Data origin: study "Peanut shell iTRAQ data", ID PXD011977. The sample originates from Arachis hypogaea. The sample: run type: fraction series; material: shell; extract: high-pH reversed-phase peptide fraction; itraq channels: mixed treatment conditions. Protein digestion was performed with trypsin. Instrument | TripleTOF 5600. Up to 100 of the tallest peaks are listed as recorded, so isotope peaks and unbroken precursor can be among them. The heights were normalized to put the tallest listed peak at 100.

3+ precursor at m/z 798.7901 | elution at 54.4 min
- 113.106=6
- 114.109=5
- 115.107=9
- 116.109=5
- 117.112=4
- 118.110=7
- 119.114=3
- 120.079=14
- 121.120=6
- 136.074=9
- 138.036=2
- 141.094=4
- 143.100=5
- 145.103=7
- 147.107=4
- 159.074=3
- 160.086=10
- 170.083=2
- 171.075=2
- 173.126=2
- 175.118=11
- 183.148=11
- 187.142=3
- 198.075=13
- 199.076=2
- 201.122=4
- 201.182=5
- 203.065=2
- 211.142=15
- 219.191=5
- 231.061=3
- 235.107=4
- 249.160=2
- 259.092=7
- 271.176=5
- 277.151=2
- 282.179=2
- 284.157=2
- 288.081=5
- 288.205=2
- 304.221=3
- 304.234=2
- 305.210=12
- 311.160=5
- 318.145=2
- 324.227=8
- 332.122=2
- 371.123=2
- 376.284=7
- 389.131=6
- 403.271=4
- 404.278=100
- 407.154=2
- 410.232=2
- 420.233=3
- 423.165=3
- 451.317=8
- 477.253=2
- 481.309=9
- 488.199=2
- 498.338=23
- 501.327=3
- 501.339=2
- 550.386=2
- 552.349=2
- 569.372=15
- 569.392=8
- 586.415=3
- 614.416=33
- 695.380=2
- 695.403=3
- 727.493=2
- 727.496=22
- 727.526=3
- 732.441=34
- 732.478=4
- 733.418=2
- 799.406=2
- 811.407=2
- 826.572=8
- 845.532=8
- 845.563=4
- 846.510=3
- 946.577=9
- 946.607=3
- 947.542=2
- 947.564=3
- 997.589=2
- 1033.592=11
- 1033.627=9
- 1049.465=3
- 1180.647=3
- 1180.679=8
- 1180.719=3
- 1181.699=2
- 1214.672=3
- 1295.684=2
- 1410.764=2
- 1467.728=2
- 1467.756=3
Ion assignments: 175.118: y1; 288.205: y2; 498.338: y4; 569.372: y5; 732.441: y6; 845.532: y7; 946.577: y8; 1033.592: y9; 1180.679: y10; 1295.684: y11; 1467.756: y13; 404.278: b1; 501.339: b2; 614.416: b3; 727.496: b4; 826.572: b5; 1214.672: b9; 271.176: y2-NH3; 481.309: y4-NH3; 552.349: y5-NH3; 376.284: a1; 586.415: a3; 159.074: internal TG; 173.126: internal VT-CO; 183.148: internal PI-CO; 201.122: internal VT; 203.065: internal N[Deamidated]D-CO; 211.142: internal PI; 231.061: internal N[Deamidated]D; 235.107: internal FS; 249.160: internal LY-CO; 277.151: internal LY; 282.179: internal APL; 288.081: internal GN[Deamidated]D; 324.227: internal PII; 389.131: internal TGN[Deamidated]D; 136.074: immonium Y; 305.210: intact tag; 113.106: reporter; 114.109: reporter; 115.107: reporter; 116.109: reporter; 117.112: reporter; 118.110: reporter; 119.114: reporter; 121.120: reporter
Potential peptides:
1. [iTRAQ8plex]-VPIIVTGN[Deamidated]DFSTLYAPLIR - high
2. [iTRAQ8plex]-VPIIVTGNDFSTLYAPLIR at M+1 - very low
Mods: an iTRAQ 8-plex tag on the N-terminus and deamidation on N8
Molecular formula: C105[13C]7H180N25[15N]O31
Error: -1.2 ppm
Explained intensity: 69%
Cleavages seen: 16 of 18
Precursor neutral mass: 2393.348 Da
Stretches of unproven order: G7-N8, P16-L17